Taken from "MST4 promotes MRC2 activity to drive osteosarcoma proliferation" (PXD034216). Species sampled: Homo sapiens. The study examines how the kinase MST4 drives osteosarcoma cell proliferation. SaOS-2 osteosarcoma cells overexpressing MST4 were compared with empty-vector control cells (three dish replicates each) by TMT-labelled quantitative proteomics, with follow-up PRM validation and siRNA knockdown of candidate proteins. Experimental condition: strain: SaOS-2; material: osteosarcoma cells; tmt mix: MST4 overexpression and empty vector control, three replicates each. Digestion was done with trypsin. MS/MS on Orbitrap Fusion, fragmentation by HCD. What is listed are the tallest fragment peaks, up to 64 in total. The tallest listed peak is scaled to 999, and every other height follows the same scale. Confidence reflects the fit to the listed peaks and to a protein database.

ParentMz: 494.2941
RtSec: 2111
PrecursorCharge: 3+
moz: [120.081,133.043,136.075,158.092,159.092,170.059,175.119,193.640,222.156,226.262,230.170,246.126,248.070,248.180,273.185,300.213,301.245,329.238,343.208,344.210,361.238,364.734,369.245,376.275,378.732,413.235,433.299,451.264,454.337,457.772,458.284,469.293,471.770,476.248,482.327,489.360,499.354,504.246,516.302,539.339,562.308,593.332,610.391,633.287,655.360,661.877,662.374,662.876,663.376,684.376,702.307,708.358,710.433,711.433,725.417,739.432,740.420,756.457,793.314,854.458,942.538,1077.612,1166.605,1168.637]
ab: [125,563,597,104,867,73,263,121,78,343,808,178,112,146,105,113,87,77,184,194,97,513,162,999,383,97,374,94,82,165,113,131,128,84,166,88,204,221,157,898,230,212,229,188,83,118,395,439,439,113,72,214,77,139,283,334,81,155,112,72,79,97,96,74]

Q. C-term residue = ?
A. Lysine, K.

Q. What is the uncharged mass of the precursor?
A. 1479.860 Da, obtained as 3 × (m/z − 1.00728).

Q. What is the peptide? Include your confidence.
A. (+229.16)-RLQEWYK(+229.16) - 99%

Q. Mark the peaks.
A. 136.075 = Imm-Y | 159.092 = Imm-W | 193.640 = b1++ | 230.170 = intact tag | 376.275 = y1+ | 378.732 = b4++ | 471.770 = b5++ | 482.327 = b2-NH3+ | 499.354 = b2+ | 539.339 = y2+ | 610.391 = b3-NH3+ | 725.417 = y3+ | 739.432 = b4-NH3+ | 756.457 = b4+ | 854.458 = y4+ | 942.538 = b5+

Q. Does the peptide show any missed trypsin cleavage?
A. Yes; the enzyme missed 1, after R1.

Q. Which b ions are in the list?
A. b1, b2, b4 and b5.